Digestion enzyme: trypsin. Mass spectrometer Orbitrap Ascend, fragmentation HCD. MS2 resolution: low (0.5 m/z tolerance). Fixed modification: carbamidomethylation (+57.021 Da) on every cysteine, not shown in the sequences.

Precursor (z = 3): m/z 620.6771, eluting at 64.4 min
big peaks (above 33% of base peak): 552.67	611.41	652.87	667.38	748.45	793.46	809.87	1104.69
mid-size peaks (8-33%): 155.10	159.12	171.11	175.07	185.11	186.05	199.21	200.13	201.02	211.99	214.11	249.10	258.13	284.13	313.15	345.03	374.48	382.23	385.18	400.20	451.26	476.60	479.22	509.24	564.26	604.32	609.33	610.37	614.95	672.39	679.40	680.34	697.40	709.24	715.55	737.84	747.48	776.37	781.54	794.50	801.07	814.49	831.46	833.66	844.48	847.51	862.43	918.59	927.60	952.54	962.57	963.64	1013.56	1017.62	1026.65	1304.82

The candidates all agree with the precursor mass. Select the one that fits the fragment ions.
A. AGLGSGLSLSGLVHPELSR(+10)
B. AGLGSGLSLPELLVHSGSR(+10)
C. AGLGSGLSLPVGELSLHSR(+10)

Option: A; peptide: AGLGSGLSLSGLVHPELSR(+10). How many b and y ions match? 20 for A, 11 for B and 12 for C.

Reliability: firm, 99%
Annotated peaks: 185.11 (y1), 214.11 (a3), 385.18 (y3), 509.24 (y9++), 552.67 (y10++), 609.33 (y11++), 611.41 (y5), 614.95 (prec-H2O+++), 652.87 (y12++), 748.45 (y6), 781.54 (y15++), 809.87 (y16++), 847.51 (y7), 1013.56 (b12), 1017.62 (y9), 1104.69 (y10), 1304.82 (y12)